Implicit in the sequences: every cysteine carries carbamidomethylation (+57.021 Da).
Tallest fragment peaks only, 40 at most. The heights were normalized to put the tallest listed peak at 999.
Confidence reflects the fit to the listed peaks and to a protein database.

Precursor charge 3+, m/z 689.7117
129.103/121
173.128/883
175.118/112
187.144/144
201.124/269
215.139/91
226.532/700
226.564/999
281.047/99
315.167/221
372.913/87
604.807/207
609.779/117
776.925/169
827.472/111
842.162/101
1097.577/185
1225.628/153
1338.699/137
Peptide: TVNSLLTLQTNEQHLVTR 90%
Explained intensity: 52%
Backbone bonds with an ion: 7 of 17
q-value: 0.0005
Precursor neutral mass: 2066.113 Da
Labelled peaks: y1 +R 175.118, y9 1097.577, y10 +Q 1225.628, y11 +L 1338.699, y13^2 +LT 776.925, b2 +TV 201.124, b3 +N 315.167, y10-NH3^2 604.807, a2 173.128, LT-CO internal 187.144, LT internal 215.139

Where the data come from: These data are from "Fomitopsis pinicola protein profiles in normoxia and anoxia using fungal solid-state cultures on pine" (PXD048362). The sample is from Fomitopsis pinicola. Proteins were subjected to digestion with trypsin. MS/MS acquired on Orbitrap Exploris 480.